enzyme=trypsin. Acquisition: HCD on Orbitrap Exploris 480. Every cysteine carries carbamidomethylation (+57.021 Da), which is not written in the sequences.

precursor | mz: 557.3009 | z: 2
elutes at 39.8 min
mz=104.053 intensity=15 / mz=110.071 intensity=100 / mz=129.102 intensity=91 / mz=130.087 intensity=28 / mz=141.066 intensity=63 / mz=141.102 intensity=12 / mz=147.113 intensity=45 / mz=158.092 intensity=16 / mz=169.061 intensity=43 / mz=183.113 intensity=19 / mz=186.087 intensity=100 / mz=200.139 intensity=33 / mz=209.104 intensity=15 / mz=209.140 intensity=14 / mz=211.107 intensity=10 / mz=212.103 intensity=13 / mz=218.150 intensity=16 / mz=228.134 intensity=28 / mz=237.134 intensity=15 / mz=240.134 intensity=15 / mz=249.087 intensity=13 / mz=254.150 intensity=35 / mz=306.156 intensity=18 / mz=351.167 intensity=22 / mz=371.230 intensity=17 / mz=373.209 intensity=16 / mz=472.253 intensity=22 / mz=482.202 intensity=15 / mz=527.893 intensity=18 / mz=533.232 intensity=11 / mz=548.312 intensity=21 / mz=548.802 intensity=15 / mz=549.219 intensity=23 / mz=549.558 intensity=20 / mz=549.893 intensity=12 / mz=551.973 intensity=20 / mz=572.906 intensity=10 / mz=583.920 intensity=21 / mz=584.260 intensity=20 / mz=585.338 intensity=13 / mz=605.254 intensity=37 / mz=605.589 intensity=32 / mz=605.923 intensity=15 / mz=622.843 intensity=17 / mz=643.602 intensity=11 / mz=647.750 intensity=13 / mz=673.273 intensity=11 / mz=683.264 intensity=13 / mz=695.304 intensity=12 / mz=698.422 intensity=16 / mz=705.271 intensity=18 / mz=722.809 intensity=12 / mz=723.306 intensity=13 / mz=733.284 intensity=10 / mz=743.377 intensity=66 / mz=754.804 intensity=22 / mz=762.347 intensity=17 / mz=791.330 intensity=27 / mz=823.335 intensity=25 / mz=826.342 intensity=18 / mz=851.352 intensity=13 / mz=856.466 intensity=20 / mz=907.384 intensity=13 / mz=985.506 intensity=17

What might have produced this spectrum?
KEIPICPEK (firm, 99%)

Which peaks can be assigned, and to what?
129.102 [y1-H2O], 743.377 [y6], 147.113 [y1], 130.087 [y1-NH3], 856.466 [y7], 985.506 [y8], 371.230 [b3], 373.209 [y3], 240.134 [b2-H2O]